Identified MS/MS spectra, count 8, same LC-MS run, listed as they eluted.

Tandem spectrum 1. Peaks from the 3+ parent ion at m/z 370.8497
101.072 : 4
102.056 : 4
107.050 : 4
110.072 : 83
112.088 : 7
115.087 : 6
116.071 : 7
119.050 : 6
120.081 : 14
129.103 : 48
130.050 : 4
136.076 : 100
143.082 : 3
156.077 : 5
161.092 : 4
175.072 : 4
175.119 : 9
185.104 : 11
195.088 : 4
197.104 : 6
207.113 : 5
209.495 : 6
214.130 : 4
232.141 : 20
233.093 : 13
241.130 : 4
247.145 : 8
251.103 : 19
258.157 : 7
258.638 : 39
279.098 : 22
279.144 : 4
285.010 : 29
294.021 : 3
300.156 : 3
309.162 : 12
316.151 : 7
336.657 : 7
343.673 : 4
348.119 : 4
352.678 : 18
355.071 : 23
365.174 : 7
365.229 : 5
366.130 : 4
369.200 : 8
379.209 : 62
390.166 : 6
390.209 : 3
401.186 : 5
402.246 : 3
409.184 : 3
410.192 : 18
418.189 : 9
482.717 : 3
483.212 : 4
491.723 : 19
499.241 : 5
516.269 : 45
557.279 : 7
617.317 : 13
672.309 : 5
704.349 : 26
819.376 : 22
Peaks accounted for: y3 379.21; y4 516.27; y4^2+ 258.64; y5 617.32; y5^2+ 309.16; y6 704.35; y6^2+ 352.68; y7 819.38; y7^2+ 410.19; y8^2+ 491.72; y4-NH3 499.24; y5-H2O^2+ 300.16; y6-H2O^2+ 343.67; y7-H2O^2+ 401.19; y8-H2O^2+ 482.72; y8-NH3^2+ 483.21; b3-NH3 390.17; parent-NH3^3+ 365.17; internal HG 195.09; internal GR 214.13; internal YD-CO 251.10; internal YD 279.10; internal YDS-H2O 348.12; internal YDS 366.13; imm(H) 110.07; imm(R-NH3) 112.09; imm(F) 120.08; imm(Y) 136.08
Call: KYDSTHGRF (confidence 0.99)
PTMs: none
Calculated monoisotopic mass: 1109.5254 Da
Residues whose order the peaks leave open: G7-F9

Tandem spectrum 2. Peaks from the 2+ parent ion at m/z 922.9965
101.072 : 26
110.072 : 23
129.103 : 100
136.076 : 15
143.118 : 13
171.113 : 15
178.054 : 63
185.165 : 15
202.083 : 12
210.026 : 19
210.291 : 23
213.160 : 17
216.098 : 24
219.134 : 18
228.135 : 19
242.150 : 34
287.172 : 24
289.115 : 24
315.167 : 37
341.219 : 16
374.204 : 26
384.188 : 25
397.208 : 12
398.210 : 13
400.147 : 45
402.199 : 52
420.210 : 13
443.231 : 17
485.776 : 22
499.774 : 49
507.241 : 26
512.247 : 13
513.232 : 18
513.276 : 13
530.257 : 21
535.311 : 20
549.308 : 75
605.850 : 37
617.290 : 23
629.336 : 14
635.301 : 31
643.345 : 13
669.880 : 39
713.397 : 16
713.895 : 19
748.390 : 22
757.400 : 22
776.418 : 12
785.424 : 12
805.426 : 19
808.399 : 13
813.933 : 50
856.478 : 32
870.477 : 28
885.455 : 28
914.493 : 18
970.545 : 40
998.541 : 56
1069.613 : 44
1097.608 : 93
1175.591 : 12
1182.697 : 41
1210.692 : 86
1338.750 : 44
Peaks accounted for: y2 219.13; y5 420.21; y6 507.24; y7 635.30; y8 748.39; b3 287.17; b6 629.34; b7 757.40; b8 885.46; b9 998.54; b9^2+ 499.77; b10 1097.61; b10^2+ 549.31; b11 1210.69; b11^2+ 605.85; b12 1338.75; b12^2+ 669.88; b13^2+ 713.40; b15^2+ 785.42; b16^2+ 813.93; b17^2+ 870.48; y4-H2O 315.17; y5-H2O 402.20; y7-H2O 617.29; b15-H2O^2+ 776.42; b16-NH3^2+ 805.43; a9 970.55; a10 1069.61; a11 1182.70; internal GL-CO 143.12; internal GL 171.11; internal IV-CO 185.17; internal SGG 202.08; internal IV 213.16; internal QS 216.10; internal GGL 228.14; internal QI 242.15; internal SSGG 289.12; internal QIV 341.22; imm(Q) 101.07; b13^2+ isotope 713.90
Call: KGTGREQQIVIQSSGGLS (confidence 0.99)
PTMs: none
Calculated monoisotopic mass: 1843.9752 Da
Residues whose order the peaks leave open: K1-T3, G4-E6, S14-G15

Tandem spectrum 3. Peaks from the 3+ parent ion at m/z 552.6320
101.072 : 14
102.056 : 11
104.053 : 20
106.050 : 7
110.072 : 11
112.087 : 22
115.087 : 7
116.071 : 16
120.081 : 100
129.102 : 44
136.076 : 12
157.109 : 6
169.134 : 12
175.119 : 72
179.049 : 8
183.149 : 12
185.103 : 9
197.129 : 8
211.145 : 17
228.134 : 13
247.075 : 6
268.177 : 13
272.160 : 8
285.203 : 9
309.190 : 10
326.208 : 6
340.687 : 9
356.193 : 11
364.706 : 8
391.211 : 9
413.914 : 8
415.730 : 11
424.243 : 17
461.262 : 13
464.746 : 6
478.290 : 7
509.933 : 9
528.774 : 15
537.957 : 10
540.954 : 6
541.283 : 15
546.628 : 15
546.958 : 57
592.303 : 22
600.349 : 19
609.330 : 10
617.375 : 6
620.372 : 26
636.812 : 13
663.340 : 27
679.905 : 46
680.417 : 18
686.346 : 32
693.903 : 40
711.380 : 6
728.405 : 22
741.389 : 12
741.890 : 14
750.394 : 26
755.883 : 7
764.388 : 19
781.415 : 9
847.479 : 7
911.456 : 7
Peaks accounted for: y1 175.12; y3 478.29; y4 609.33; y5^2+ 340.69; y6 781.42; y6^2+ 391.21; y7^2+ 464.75; y8^2+ 528.77; y10^2+ 636.81; y11^2+ 686.35; y12^3+ 509.93; b2 285.20; b5 600.35; b6 728.41; b6^2+ 364.71; b11^2+ 663.34; b12^2+ 741.39; y1-H2O 157.11; y3-NH3 461.26; y4-NH3 592.30; y7-NH3 911.46; y12-NH3^2+ 755.88; b2-NH3 268.18; b6-NH3 711.38; b6-NH3^2+ 356.19; parent-H2O^3+ 546.63; parent-NH3^3+ 546.96; imm(Q) 101.07; imm(E) 102.06; imm(M) 104.05; imm(R-NH3) 112.09; imm(F) 120.08; b12^2+ isotope 741.89
Call: KRVSEQFTAMFRR (confidence 0.99)
PTMs: none
Calculated monoisotopic mass: 1654.8726 Da
Residues whose order the peaks leave open: S4-E5

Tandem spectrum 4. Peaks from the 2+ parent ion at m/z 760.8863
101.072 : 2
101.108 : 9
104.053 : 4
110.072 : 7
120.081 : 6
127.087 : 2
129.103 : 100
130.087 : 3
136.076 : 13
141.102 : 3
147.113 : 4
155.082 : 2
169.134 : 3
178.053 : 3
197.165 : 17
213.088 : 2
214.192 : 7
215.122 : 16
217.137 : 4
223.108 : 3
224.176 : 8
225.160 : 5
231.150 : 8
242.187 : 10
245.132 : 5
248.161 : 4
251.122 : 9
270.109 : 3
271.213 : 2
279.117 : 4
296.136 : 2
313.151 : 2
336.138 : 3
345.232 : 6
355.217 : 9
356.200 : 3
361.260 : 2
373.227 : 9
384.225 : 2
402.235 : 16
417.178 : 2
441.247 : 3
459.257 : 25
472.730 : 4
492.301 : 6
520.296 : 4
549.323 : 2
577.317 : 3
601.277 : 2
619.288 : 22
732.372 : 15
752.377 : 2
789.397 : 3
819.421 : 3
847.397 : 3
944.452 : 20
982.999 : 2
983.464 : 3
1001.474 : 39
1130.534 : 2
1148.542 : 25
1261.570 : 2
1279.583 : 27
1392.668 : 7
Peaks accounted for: y1 147.11; y2 248.16; y4 402.24; y5 459.26; y6 619.29; y7 732.37; y8 847.40; y9 944.45; y9^2+ 472.73; y10 1001.47; y11 1148.54; y12 1279.58; y13 1392.67; b2 242.19; b3 373.23; b4 520.30; b5 577.32; b7 789.40; y1-H2O 129.10; y1-NH3 130.09; y4-H2O 384.23; y5-H2O 441.25; y6-H2O 601.28; y10-H2O 983.46; y11-H2O 1130.53; y12-H2O 1261.57; b2-H2O 224.18; b2-NH3 225.16; b3-H2O 355.22; b3-NH3 356.20; a1 101.11; a2 214.19; a3 345.23; a4 492.30; a5 549.32; parent-NH3^2+ 752.38; internal GP-CO 127.09; internal GP 155.08; internal PD 213.09; internal IM-CO 217.14; internal IM 245.13; internal MF-CO 251.12; internal GPD 270.11; internal MF 279.12; internal GPGT 313.15; internal MFG 336.14; internal FGPD 417.18; imm(M) 104.05; imm(F) 120.08
Call: KIMFGPDIC[+57.0215]GPGTK (confidence 0.99)
PTMs: carbamidomethylation on C9
Calculated monoisotopic mass: 1519.7527 Da
Residues whose order the peaks leave open: P11-G12

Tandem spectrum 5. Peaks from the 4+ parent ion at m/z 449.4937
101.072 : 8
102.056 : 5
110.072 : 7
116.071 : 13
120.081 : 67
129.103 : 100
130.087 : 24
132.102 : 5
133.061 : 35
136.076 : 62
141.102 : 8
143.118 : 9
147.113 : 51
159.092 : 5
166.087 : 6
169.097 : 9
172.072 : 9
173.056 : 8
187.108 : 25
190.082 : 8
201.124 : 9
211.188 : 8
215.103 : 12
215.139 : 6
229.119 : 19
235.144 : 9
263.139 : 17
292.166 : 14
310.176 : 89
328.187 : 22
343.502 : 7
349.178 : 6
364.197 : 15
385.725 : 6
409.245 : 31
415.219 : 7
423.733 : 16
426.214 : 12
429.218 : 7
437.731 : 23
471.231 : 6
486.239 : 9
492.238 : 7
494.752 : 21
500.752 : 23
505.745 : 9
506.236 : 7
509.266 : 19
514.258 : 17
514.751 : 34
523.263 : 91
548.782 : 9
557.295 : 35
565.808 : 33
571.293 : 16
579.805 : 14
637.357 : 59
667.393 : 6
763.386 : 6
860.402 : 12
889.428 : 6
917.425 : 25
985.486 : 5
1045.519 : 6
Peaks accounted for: y1 147.11; y2 310.18; y3 409.25; y5 637.36; b7^2+ 364.20; b8^2+ 437.73; b9^2+ 494.75; b10 1045.52; b10^2+ 523.26; b10^3+ 349.18; b11^2+ 579.81; y1-H2O 129.10; y1-NH3 130.09; y2-H2O 292.17; b2-NH3 169.10; b8-NH3^2+ 429.22; b9-NH3^2+ 486.24; b10-H2O^2+ 514.26; b10-NH3^2+ 514.75; b11-NH3^2+ 571.29; internal NG 172.07; internal DV-CO 187.11; internal LD-CO 201.12; internal DV 215.10; internal LD 229.12; internal VY-CO 235.14; internal VY 263.14; internal LDV 328.19; internal GERQ 471.23; imm(Q) 101.07; imm(E) 102.06; imm(F) 120.08; imm(Y) 136.08
Call: KGAGERQFNGLLDVYK (confidence 0.99)
PTMs: none
Calculated monoisotopic mass: 1793.9424 Da
Protein match: ADP/ATP translocase (BOX15_Mlig015634g1, A0A267FYQ0)
Residues whose order the peaks leave open: K1-Q7, L12-D13

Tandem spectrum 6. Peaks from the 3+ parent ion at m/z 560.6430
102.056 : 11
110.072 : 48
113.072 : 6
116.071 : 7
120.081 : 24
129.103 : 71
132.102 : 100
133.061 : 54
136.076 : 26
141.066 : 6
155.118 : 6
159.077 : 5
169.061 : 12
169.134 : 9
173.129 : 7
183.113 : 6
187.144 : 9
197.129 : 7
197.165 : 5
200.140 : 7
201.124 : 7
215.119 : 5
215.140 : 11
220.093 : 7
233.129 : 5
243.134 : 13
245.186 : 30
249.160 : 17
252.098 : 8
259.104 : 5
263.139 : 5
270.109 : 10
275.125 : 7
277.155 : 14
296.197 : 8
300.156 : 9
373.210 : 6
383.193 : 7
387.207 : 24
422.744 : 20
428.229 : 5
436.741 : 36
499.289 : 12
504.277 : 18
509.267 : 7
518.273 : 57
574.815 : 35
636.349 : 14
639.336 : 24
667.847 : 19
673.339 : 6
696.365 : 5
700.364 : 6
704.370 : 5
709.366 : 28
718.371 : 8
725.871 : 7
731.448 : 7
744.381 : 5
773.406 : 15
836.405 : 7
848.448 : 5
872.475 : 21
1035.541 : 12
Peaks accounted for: y1 132.10; y2 245.19; b2 200.14; b5 499.29; b6 636.35; b7 773.41; b7^2+ 387.21; b8 872.48; b8^2+ 436.74; b9 1035.54; b9^2+ 518.27; b10^2+ 574.82; b11^2+ 639.34; b12^2+ 667.85; b13^2+ 718.37; b2-NH3 183.11; b3-NH3 296.20; b8-NH3^2+ 428.23; b9-H2O^2+ 509.27; b13-H2O^2+ 709.37; internal GT-H2O 141.07; internal GT 159.08; internal TL-CO 187.14; internal TL-H2O 197.13; internal TL 215.14; internal LE 243.13; internal YL-CO 249.16; internal VY 263.14; internal HH 275.13; internal YL 277.16; internal LAD 300.16; imm(E) 102.06; imm(H) 110.07; imm(Y) 136.08
Call: KALADHHVYLEGTLL (confidence 0.99)
PTMs: none
Calculated monoisotopic mass: 1678.9043 Da
Residues whose order the peaks leave open: K1-A2, L3-D5

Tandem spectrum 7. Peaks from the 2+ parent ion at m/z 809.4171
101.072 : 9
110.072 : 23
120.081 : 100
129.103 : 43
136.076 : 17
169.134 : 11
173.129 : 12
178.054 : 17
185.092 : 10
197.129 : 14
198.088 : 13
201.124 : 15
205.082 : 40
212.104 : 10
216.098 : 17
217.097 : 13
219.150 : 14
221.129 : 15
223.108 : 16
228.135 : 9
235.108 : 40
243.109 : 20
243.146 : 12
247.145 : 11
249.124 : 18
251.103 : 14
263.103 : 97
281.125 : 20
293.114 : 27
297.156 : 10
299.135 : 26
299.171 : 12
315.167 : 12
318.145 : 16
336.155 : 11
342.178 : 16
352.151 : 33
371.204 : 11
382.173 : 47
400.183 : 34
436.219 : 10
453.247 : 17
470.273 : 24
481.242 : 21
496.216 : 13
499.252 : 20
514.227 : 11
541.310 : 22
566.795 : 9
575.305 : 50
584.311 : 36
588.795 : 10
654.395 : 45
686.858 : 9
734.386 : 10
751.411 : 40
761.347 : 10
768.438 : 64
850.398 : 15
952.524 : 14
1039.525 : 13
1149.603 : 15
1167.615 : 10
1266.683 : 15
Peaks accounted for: y2 205.08; y3 352.15; y8 850.40; b2 243.15; b3 371.20; b4 470.27; b5 541.31; b6 654.40; b7 768.44; b9 952.52; b11 1167.62; b11^2+ 584.31; b12 1266.68; b4-NH3 453.25; b7-NH3 751.41; b11-H2O 1149.60; b11-H2O^2+ 575.31; internal NPS-H2O 281.13; internal NTV-H2O 297.16; internal NPS 299.14; internal QVA 299.17; internal NTV 315.17; internal NQV 342.18; internal PSNT 400.18; internal PSNTV 499.25; imm(Q) 101.07; imm(F) 120.08
Call: KNQVALNPSNTVFDA (confidence 0.99)
PTMs: none
Calculated monoisotopic mass: 1616.8158 Da
Residues whose order the peaks leave open: K1-N2, P8-S9, N10-T11, D14-A15

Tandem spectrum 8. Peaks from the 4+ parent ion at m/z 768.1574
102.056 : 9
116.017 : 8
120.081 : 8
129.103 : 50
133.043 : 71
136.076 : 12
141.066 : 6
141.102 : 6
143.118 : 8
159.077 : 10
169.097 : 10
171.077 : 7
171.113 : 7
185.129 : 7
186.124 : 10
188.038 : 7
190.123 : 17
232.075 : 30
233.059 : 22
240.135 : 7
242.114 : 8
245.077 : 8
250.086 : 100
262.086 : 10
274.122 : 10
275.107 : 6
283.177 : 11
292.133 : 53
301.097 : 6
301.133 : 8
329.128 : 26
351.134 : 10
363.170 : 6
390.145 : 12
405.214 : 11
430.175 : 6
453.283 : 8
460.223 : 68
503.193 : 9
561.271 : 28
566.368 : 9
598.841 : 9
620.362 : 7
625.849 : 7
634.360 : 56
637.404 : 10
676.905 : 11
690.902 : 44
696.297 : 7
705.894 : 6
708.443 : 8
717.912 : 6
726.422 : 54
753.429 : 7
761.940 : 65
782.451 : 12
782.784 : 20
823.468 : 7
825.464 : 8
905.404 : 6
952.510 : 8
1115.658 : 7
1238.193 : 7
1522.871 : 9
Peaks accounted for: y2 250.09; y3 351.13; b10^2+ 598.84; b11^2+ 634.36; b12^2+ 690.90; b13^2+ 726.42; b14 1522.87; b14^2+ 761.94; b22^2+ 1115.66; b23^3+ 782.45; b24^3+ 825.46; y2-H2O 232.08; y4-H2O 390.15; b2-NH3 240.14; b11-NH3^2+ 625.85; b13-NH3^2+ 717.91; b14-NH3^2+ 753.43; internal PGK 283.18; internal PGKGI 453.28; internal PGKGIL 566.37; imm(E) 102.06; imm(C(cam)) 133.04; b23^3+ isotope 782.78
Call: KQKELRDIANAIAAPGKGILAADESTGTC[+57.0215]A (confidence 0.90)
PTMs: carbamidomethylation on C29
Calculated monoisotopic mass: 3068.5924 Da
Protein match: Fructose-bisphosphate aldolase (A0A1I8GQU2)
Residues whose order the peaks leave open: K1-N10, P15-A22, S25-G27, C29-A30

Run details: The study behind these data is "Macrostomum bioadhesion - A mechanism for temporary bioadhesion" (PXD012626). The sample originates from Macrostomum lignano. Recorded for this sample: strain: DV1; material: tail tissue; extract: deglycosylated. Cleavage enzyme: Lys-N. Acquired on Q Exactive with HCD.